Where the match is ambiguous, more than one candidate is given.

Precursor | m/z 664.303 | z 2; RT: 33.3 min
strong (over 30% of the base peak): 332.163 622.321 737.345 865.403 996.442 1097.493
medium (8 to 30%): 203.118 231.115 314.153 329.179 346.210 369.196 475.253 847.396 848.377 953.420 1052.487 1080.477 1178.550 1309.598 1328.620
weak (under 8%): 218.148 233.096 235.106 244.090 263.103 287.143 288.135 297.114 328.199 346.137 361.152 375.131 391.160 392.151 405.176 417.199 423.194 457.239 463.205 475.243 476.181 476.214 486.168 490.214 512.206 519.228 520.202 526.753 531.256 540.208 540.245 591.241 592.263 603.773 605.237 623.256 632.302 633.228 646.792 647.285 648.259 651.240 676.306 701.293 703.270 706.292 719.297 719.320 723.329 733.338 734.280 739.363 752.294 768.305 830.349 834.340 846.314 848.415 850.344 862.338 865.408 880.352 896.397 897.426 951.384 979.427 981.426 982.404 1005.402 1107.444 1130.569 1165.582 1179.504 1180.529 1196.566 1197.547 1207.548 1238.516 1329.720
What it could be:
1) MVTMQDFEQAK: 99%
Modified residues: none
Matched intensity: 66%
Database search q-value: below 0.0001
Protein match: ATP-dependent zinc metalloprotease FtsH (ftsH, B8H444)
Location: 378-388
Residues the ladder does not order: A10-K11
Assigned peaks: 1097.49 (y9) | 996.44 (y8) | 865.40 (y7) | 737.35 (y6) | 332.16 (b3) | 622.32 (y5) | 848.38 (y7-NH3) | 475.25 (y4) | 346.21 (y3) | 231.12 (b2) | 1178.55 (y10-H2O) | 314.15 (b3-H2O) | 1080.48 (y9-NH3) | 203.12 (a2) | 847.40 (y7-H2O) | 329.18 (y3-NH3) | 520.20 (int(QDFE)) | 476.18 (int(TMQD)) | 235.11 (int(DF-CO)) | 328.20 (y3-H2O) | 361.15 (int(TMQ)) | 463.21 (b4) | 706.29 (b6) | 1196.57 (y10) | 391.16 (int(QDF)) | 375.13 (int(MQD)) | 982.40 (b8) | 540.25 (y9-H2O(2+)) | 233.10 (int(TM)) | 244.09 (int(QD)) | 490.21 (y8-NH3(2+)) | 979.43 (y8-NH3) | 476.21 (int(FEQA)) | 263.10 (int(DF)) | 457.24 (y4-H2O) | 405.18 (int(FEQ)) | 218.15 (y2)
Likely also present: YLVGYGLDDEGK (2+), giving 733.34 (y7) | 896.40 (y8) | 953.42 (y9) | 1052.49 (y10)

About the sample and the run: Species sampled: Caulobacter vibrioides NA1000. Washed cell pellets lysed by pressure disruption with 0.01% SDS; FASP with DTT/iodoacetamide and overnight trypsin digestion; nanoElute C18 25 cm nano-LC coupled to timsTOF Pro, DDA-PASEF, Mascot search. Experimental condition: strain: NA1000; material: whole cells. Digestion of the proteins employed trypsin. The data come from timsTOF Pro.